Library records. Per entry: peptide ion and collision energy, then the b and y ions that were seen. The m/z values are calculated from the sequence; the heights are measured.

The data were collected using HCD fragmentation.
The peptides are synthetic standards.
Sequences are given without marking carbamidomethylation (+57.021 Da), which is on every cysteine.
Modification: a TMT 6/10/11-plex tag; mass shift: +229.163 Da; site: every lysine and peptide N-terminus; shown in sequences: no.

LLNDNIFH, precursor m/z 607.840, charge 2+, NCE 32
156.077|87 (y1)
303.145|38 (y2)
343.254|9 (b1)
416.229|2 (y3)
456.338|9 (b2)
530.272|3 (y4)
570.381|8 (b3)
685.408|36 (b4)
799.451|100 (b5)
872.426|2 (y7)
912.535|75 (b6)
1059.604|51 (b7)

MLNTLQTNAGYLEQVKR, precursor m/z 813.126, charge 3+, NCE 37
175.119|49 (y1)
266.692|3 (y2 2+)
316.226|4 (y3 2+)
361.211|89 (b1)
380.256|39 (y4 2+)
444.777|5 (y5 2+)
474.295|47 (b2)
501.319|10 (y6 2+)
532.377|10 (y2)
582.851|11 (y7 2+)
588.338|62 (b3)
611.361|18 (y8 2+)
631.445|9 (y3)
646.880|17 (y9 2+)
689.385|100 (b4)
703.901|15 (y10 2+)
754.425|27 (y11 2+)
802.469|80 (b5)
818.454|22 (y12 2+)
874.996|19 (y13 2+)
888.546|25 (y5)
925.520|16 (y14 2+)
930.528|42 (b6)
982.542|23 (y15 2+)
1001.630|23 (y6)
1031.576|16 (b7)
1039.084|23 (y16 2+)
1132.130|27 (b16 2+)
1145.619|11 (b8)
1164.694|12 (y7)
1216.656|8 (b9)
1221.715|38 (y8)
1273.677|9 (b10)
1292.752|17 (y9)
1406.795|18 (y10)
1436.740|4 (b11)
1507.843|22 (y11)
1635.902|11 (y12)
1678.867|2 (b13)
1748.986|2 (y13)
1806.926|2 (b14)

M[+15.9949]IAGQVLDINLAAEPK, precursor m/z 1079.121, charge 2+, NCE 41
376.276|17 (y1)
377.206|13 (b1)
473.328|100 (y2)
490.290|4 (b2)
561.327|3 (b3)
602.371|6 (y3)
618.348|1 (b4)
673.408|7 (y4)
744.445|4 (y5)
746.407|5 (b5)
845.475|2 (b6)
857.529|2 (y6)
971.572|1 (y7)
1073.586|1 (b8)

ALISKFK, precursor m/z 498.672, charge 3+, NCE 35
301.207|85 (b1)
376.276|50 (y1)
414.291|85 (b2)
440.805|12 (y3 2+)
484.321|62 (y4 2+)
486.336|31 (b5 2+)
523.344|58 (y2)
527.375|58 (b3)
540.863|77 (y5 2+)
559.871|15 (b6 2+)
597.405|100 (y6 2+)
614.407|19 (b4)
880.602|8 (y3)
967.634|27 (y4)
1080.718|8 (y5)

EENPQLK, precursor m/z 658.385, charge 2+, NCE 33
359.213|45 (b1)
376.276|78 (y1)
488.255|65 (b2)
489.360|18 (y2)
602.298|100 (b3)
714.471|93 (y4)
827.410|28 (b5)
828.514|44 (y5)
940.494|32 (b6)
957.557|26 (y6)

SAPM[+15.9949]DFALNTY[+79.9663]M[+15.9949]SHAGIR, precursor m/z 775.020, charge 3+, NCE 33
175.119|31 (y1)
288.203|6 (y2)
317.202|5 (b1)
320.680|3 (y6 2+)
345.224|28 (y3)
388.239|46 (b2)
416.262|27 (y4)
515.712|6 (y8 2+)
553.320|17 (y5)
566.236|19 (y9 2+)
623.258|22 (y10 2+)
632.328|18 (b4)
640.353|22 (y6)
679.800|20 (y11 2+)
715.318|10 (y12 2+)
747.354|100 (b5)
787.388|15 (y7)
894.423|21 (b6)
965.460|51 (b7)
1030.418|13 (y8)
1078.544|19 (b8)
1131.465|15 (y9)
1192.587|5 (b9)
1245.508|26 (y10)
1358.592|8 (y11)

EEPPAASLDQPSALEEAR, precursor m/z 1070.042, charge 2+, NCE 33
175.119|7 (y1)
246.156|17 (y2)
359.213|32 (b1)
375.199|7 (y3)
488.255|100 (b2)
504.241|4 (y4)
585.308|13 (b3)
617.325|3 (y5)
682.361|2 (b4)
688.362|2 (y6)
753.398|9 (b5)
824.435|13 (b6)
826.418|26 (y16 2+)
872.447|31 (y8)
911.467|4 (b7)
1000.506|31 (y9)
1024.551|4 (b8)
1115.533|3 (y10)
1139.578|34 (b9)
1267.637|6 (b10)
1315.649|4 (y12)
1386.686|5 (y13)
1554.776|4 (y15)
1651.829|15 (y16)

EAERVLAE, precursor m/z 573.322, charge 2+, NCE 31
148.060|18 (y1)
219.098|36 (y2)
332.182|4 (y3)
358.200|53 (b4 2+)
358.701|12 (y6 2+)
359.213|24 (b1)
407.735|18 (b5 2+)
430.250|18 (b2)
464.277|51 (b6 2+)
499.795|100 (b7 2+)
559.292|47 (b3)
587.351|35 (y5)
716.394|14 (y6)
787.431|57 (y7)
927.546|10 (b6)

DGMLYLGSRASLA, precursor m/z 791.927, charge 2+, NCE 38
203.139|8 (y2)
345.197|83 (b1)
402.219|42 (b2)
517.309|10 (y5)
533.259|77 (b3)
611.826|30 (b9 2+)
646.343|98 (b4)
647.345|19 (b10 2+)
661.363|20 (y7)
690.861|12 (b11 2+)
774.447|22 (y8)
809.406|100 (b5)
922.491|35 (b6)
937.510|30 (y9)
979.512|25 (b7)
1050.594|18 (y10)
1066.544|12 (b8)
1238.656|82 (y12)

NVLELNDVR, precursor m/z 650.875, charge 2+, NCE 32
175.119|12 (y1)
274.187|100 (y2)
344.213|9 (b1)
443.282|10 (b2)
556.366|9 (b3)
616.341|5 (y5)
685.408|16 (b4)
745.384|2 (y6)
798.492|5 (b5)
858.468|4 (y7)
912.535|3 (b6)
957.536|3 (y8)
1027.562|39 (b7)
1126.631|2 (b8)

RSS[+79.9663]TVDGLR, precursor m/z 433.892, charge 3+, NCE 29
175.119|53 (y1)
193.639|15 (b1 2+)
237.155|12 (b2 2+)
280.164|3 (y5 2+)
320.654|26 (b3 2+)
345.224|100 (y3)
420.713|14 (b5 2+)
460.251|79 (y4)
478.226|49 (b6 2+)
506.737|27 (b7 2+)
559.320|25 (y5)
563.279|8 (b8 2+)
660.367|37 (y6)